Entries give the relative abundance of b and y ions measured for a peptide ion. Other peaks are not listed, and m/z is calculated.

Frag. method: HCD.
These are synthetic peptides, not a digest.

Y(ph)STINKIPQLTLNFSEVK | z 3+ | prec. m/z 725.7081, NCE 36
147.113   42 (y(1))
246.181   33 (y(2))
331.069   30 (b(2))
432.117   46 (b(3))
462.256   36 (y(4))
545.201   13 (b(4))
609.324   36 (y(5))
638.351   11 (y(11)²⁺)
723.367   74 (y(6))
787.339   32 (b(6))
836.451   59 (y(7))
900.423   71 (b(7))
937.499   100 (y(8))
1050.583   60 (y(9))
1125.534   10 (b(9))
1178.642   11 (y(10))
1275.694   88 (y(11))

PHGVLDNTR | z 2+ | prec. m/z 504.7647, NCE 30
175.119   3 (y(1))
235.119   55 (b(2))
292.140   5 (b(3))
390.210   17 (y(3))
391.209   6 (b(4))
456.238   98 (y(8)²⁺)
505.237   56 (y(4))
618.321   15 (y(5))
619.320   4 (b(6))
717.389   11 (y(6))
774.410   100 (y(7))
911.469   7 (y(8))

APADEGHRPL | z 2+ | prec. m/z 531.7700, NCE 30
169.097   16 (b(2))
229.155   10 (y(2))
240.134   6 (b(3))
354.693   2 (y(6)²⁺)
355.161   7 (b(4))
385.256   6 (y(3))
412.206   8 (y(7)²⁺)
417.696   2 (b(8)²⁺)
447.725   12 (y(8)²⁺)
484.204   4 (b(5))
496.251   100 (y(9)²⁺)
522.315   6 (y(4))
579.336   17 (y(5))
678.284   3 (b(7))
708.379   18 (y(6))
823.406   23 (y(7))
834.385   9 (b(8))
894.443   36 (y(8))
991.496   4 (y(9))

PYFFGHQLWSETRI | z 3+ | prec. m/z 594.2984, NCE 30
132.102   16 (y(1))
261.123   48 (b(2))
375.174   6 (b(6)²⁺)
389.251   25 (y(3))
408.192   14 (b(3))
439.203   57 (b(7)²⁺)
495.745   9 (b(8)²⁺)
518.293   12 (y(4))
585.307   26 (y(9)²⁺)
605.325   64 (y(5))
613.817   24 (y(10)²⁺)
687.352   28 (y(11)²⁺)
749.341   21 (b(6))
760.886   100 (y(12)²⁺)
791.405   83 (y(6))
842.418   65 (y(13)²⁺)
904.489   50 (y(7))
1032.547   22 (y(8))
1226.628   8 (y(10))

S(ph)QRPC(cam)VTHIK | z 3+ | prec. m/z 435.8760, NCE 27
147.113   30 (y(1))
199.132   2 (y(3)²⁺)
249.655   10 (y(4)²⁺)
260.197   21 (y(2))
299.190   3 (y(5)²⁺)
397.256   17 (y(3))
427.731   74 (y(7)²⁺)
498.303   68 (y(4))
505.782   100 (y(8)²⁺)
569.811   54 (y(9)²⁺)
597.372   28 (y(5))
709.249   2 (b(5))
757.403   11 (y(6))
854.455   18 (y(7))

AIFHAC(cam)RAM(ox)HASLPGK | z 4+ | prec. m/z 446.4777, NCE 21
147.113   2 (y(1))
185.128   8 (b(2))
286.674   2 (y(6)²⁺)
301.187   7 (y(3))
404.524   4 (b(10)³⁺)
414.271   2 (y(4))
428.203   8 (b(11)³⁺)
428.716   5 (b(7)²⁺)
438.885   4 (y(12)³⁺)
457.213   3 (b(12)³⁺)
484.571   16 (y(13)³⁺)
501.303   8 (y(5))
533.594   100 (y(14)³⁺)
546.266   5 (b(15)³⁺)
571.289   8 (y(15)³⁺)
572.340   2 (y(6))
606.282   9 (b(10)²⁺)
657.824   6 (y(12)²⁺)
685.316   2 (b(12)²⁺)
741.858   3 (b(13)²⁺)

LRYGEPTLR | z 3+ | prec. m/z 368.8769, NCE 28
175.119   25 (y(1))
243.655   100 (y(4)²⁺)
245.642   3 (b(4)²⁺)
270.192   27 (b(2))
288.203   31 (y(2))
310.164   13 (b(5)²⁺)
358.690   3 (b(6)²⁺)
389.251   70 (y(3))
433.256   5 (b(3))
486.303   98 (y(4))
490.277   54 (b(4))
496.270   4 (y(8)²⁺)
619.320   47 (b(5))

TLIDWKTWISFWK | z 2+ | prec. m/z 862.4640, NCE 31
147.113   17 (y(1))
215.139   100 (b(2))
328.223   11 (b(3))
333.192   42 (y(2))
443.250   23 (b(4))
480.261   20 (y(3))
567.293   34 (y(4))
629.329   10 (b(5))
641.343   23 (y(9)²⁺)
680.377   10 (y(5))
698.856   25 (y(10)²⁺)
755.398   34 (y(11)²⁺)
858.472   12 (b(7))
866.456   16 (y(6))
967.504   52 (y(7))
1095.599   38 (y(8))
1281.678   36 (y(9))
1396.705   44 (y(10))
1509.789   18 (y(11))

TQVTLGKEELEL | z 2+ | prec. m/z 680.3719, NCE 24
132.102   12 (y(1))
230.114   100 (b(2))
261.145   14 (y(2))
329.182   38 (b(3))
374.229   4 (y(3))
430.230   15 (b(4))
493.761   6 (b(9)²⁺)
543.314   11 (b(5))
550.303   14 (b(10)²⁺)
565.819   1 (y(10)²⁺)
600.335   5 (b(6))
614.825   33 (b(11)²⁺)
629.848   1 (y(11)²⁺)
728.430   1 (b(7))
760.409   5 (y(6))
817.430   38 (y(7))
857.473   4 (b(8))
930.514   18 (y(8))
986.515   17 (b(9))
1031.562   48 (y(9))
1099.599   30 (b(10))
1130.630   52 (y(10))
1228.642   11 (b(11))

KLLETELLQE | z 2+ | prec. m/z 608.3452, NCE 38
148.060   74 (y(1))
242.186   11 (b(2))
276.119   29 (y(2))
355.270   32 (b(3))
484.313   26 (b(4))
585.361   16 (b(5))
714.403   87 (b(6))
827.487   100 (b(7))
940.571   21 (b(8))

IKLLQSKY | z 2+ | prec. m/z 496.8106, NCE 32
182.081   44 (y(1))
242.186   33 (b(2))
310.176   22 (y(2))
355.270   22 (b(3))
397.208   33 (y(3))
440.269   47 (y(7)²⁺)
468.354   5 (b(4))
525.267   25 (y(4))
596.413   4 (b(5))
638.351   47 (y(5))
683.445   5 (b(6))
751.435   100 (y(6))
811.540   4 (b(7))
879.530   27 (y(7))

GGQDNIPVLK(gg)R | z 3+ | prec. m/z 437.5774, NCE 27
115.050   9 (b(2))
175.119   4 (y(1))
243.109   4 (b(3))
265.674   4 (y(3)²⁺)
358.136   7 (b(4))
363.735   61 (y(5)²⁺)
417.257   15 (y(2))
420.277   1 (y(6)²⁺)
472.179   13 (b(5))
530.341   52 (y(3))
534.812   1 (y(8)²⁺)
585.263   12 (b(6))
598.841   3 (y(9)²⁺)
629.409   25 (y(4))
682.315   4 (b(7))
726.462   100 (y(5))
781.384   2 (b(8))
839.546   1 (y(6))

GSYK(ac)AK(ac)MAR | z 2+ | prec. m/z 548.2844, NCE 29
145.061   3 (b(2))
175.119   9 (y(1))
246.156   10 (y(2))
308.124   2 (b(3))
377.197   17 (y(3))
394.726   16 (y(6)²⁺)
476.258   28 (y(7)²⁺)
478.230   4 (b(4))
519.774   3 (y(8)²⁺)
547.302   33 (y(4))
549.267   2 (b(5))
618.339   100 (y(5))
719.372   2 (b(6))
788.445   51 (y(6))
951.508   10 (y(7))